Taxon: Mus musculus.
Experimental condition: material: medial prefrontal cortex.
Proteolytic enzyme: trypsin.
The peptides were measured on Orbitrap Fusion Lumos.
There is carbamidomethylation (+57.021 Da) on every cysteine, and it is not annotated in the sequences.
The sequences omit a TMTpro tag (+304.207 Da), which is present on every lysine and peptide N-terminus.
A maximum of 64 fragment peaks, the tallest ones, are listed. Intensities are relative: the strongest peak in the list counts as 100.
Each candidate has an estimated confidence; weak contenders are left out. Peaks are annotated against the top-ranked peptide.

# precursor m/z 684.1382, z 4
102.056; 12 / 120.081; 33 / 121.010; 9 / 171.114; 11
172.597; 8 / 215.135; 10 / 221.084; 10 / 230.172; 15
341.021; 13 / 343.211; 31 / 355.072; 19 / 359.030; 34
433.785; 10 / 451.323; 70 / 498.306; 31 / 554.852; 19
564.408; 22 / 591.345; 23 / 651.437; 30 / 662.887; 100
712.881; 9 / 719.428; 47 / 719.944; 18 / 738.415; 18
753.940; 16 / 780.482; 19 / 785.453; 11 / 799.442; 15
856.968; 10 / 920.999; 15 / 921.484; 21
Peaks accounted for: 102.056 (imm. E), 433.785 (b2(2+)), 451.323 (y1), 498.306 (b3(2+)), 554.852 (b4(2+)), 564.408 (y2), 651.437 (y3), 662.887 (b6(2+)), 719.428 (b7(2+)), 780.482 (y4), 799.442 (b8(2+)), 920.999 (b10(2+))
Sequence: EKEITDLCNELESLK [0.99]
Modified residues: only the fixed ones
Chemical formula: C100[13C]21H204N22[15N]6O39S
Calculated monoisotopic mass: 2732.5088 Da
Bonds covered: 11 of 14
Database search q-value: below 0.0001
Precursor neutral mass: 2732.524 Da